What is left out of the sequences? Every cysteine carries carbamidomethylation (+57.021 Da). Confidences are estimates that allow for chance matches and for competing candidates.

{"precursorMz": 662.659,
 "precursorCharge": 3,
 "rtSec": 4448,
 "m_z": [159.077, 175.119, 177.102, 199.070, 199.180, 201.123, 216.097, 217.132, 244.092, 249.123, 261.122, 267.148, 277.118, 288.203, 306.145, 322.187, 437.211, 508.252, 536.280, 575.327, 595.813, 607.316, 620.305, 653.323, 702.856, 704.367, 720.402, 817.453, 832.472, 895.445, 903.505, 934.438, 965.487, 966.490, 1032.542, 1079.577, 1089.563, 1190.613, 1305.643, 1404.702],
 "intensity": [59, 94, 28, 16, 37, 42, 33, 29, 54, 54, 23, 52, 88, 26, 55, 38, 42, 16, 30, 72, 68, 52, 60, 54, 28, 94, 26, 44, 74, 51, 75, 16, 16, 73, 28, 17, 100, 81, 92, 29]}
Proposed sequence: TGFFEVDTGEAKEWTIR
Probability: 0.99
Other possibilities: none
Calculated mass: 1984.9531 Da; Cleavages seen: 13 of 16; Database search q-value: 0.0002
Peak identities: 159.077 is b2, 175.119 is y1, 249.123 is internal FE-CO, 277.118 is internal FE, 288.203 is y2, 306.145 is b3, 536.280 is y9-H2O²⁺, 575.327 is y4, 595.813 is y10²⁺, 653.323 is y11²⁺, 702.856 is y12²⁺, 704.367 is y5, 832.472 is y6, 903.505 is y7, 934.438 is y16-NH3²⁺, 1032.542 is y8, 1089.563 is y9, 1190.613 is y10, 1305.643 is y11, 1404.702 is y12

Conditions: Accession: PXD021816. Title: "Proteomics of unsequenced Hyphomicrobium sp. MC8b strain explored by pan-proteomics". Material from Hyphomicrobium sp. MC8b was analysed. Sample conditions: strain: MC8b; material: cells; medium: mineral minimal medium; time: exponential phase; genome: PRJEB40967. The sample was digested using trypsin. Spectra were acquired on Q Exactive HF.